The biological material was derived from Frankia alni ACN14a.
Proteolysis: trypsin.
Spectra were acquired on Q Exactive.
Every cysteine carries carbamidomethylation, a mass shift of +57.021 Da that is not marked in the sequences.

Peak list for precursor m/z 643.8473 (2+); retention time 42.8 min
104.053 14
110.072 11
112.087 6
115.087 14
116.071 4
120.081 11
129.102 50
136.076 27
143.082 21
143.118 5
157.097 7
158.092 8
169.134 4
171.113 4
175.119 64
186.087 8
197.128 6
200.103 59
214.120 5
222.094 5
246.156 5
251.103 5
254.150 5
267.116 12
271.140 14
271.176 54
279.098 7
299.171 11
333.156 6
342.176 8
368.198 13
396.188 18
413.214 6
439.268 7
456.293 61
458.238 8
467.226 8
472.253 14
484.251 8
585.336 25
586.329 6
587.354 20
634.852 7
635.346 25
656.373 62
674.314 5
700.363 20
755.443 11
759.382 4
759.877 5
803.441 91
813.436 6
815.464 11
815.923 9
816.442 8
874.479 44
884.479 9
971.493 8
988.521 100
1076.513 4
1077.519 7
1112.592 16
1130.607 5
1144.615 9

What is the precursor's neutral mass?
With 1.00728 as the proton mass, (m/z − 1.00728) × 2 = 1285.680 Da.

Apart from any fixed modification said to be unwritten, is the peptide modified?
No modifications to list.

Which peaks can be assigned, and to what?
ion	m/z
y(9)	988.521
y(7)	803.441
y(1)	175.119
y(6)	656.373
y(4)	456.293
b(3)	200.103
a(4)	271.176
GV-CO internal	129.102
y(8)	874.479
y(5)	585.336
b(2)	143.082
b(5)-NH3	396.188
a(2)	115.087
GVN internal	271.140
b(4)	299.171
immonium F	120.081
y(11)	1144.615
AGVN internal	342.176
b(6)-NH3	467.226
y(9)-NH3	971.493
b(6)	484.251
NA internal	186.087
y(1)-NH3	158.092
GV internal	157.097
y(4)-NH3	439.268
NAF internal	333.156
b(5)	413.214
immonium R-NH3	112.087
VN internal	214.120
y(2)	246.156

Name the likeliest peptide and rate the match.
AAGVNAFAEPLAR
Estimated probability: 0.99